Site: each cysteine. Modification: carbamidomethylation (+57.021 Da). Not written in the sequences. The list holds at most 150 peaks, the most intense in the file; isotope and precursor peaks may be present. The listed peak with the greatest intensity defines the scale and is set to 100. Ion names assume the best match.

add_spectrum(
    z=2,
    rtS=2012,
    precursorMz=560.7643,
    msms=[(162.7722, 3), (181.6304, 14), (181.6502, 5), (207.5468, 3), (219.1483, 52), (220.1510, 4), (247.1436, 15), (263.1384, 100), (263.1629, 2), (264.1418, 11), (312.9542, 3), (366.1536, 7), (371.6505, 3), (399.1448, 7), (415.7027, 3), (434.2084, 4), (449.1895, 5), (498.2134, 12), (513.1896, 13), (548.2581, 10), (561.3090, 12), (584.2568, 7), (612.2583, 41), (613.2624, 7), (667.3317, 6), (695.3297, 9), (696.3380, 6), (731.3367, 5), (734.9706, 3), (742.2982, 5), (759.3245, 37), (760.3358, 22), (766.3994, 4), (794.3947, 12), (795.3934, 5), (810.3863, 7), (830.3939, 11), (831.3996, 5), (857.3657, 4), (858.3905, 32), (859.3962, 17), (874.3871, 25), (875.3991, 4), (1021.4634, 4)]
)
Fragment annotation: 219.1483 (a2) | 220.1510 (a2 isotope) | 247.1436 (b2) | 263.1384 (y2) | 264.1418 (y2 isotope) | 366.1536 (internal NGGH) | 371.6505 (b7-NH3 2+) | 399.1448 (internal GGHM[Oxidation]) | 695.3297 (b7-CH4SO) | 696.3380 (b7-CH4SO isotope) | 742.2982 (b7-NH3) | 759.3245 (b7) | 794.3947 (b8-CH4SO) | 795.3934 (b8-CH4SO isotope) | 810.3863 (y8-CH4SO) | 830.3939 (a8) | 831.3996 (a8 isotope) | 857.3657 (y8-NH3) | 858.3905 (b8) | 859.3962 (b8 isotope) | 874.3871 (y8) | 1021.4634 (y9)
Leading candidate: VFNGGHM[Oxidation]VPF [65%]

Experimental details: Material from Saccharomyces cerevisiae was analysed. Experimental condition: strain: BY4741; material: isolated vacuoles; genotype: wild type; time: stationary phase. The proteins were cleaved with trypsin. Instrument: Orbitrap Eclipse (fragmentation by HCD).